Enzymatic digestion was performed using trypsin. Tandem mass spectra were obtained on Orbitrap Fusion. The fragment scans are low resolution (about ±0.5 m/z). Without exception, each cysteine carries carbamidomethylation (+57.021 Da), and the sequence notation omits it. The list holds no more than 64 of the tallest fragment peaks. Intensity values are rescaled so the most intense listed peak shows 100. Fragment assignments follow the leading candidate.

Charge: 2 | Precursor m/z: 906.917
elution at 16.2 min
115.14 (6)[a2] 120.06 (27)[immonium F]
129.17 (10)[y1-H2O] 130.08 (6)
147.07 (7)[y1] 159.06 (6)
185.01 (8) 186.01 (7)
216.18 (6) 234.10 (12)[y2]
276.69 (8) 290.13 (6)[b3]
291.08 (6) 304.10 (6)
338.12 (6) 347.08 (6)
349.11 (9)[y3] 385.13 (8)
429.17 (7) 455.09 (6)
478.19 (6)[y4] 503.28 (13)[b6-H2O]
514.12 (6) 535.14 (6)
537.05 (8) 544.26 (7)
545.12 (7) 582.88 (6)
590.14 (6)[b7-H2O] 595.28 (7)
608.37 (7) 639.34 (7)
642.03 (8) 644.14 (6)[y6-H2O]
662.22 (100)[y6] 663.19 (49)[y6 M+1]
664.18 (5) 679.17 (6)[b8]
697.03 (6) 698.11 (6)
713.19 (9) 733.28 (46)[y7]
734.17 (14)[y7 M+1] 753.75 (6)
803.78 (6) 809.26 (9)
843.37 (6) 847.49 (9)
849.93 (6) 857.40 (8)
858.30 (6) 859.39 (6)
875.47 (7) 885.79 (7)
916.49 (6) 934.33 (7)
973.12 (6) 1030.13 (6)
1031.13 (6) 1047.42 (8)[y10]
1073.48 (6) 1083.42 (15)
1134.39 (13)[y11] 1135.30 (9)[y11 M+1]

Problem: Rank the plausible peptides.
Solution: AAFSGSSASNSLAPSEDSK
Confidence: high
Next best: n/a

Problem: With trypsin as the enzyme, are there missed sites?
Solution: Zero.

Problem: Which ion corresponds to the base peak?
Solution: mz=662.22; ion=y6; description=the last 6 residues (PSEDSK), charge 1+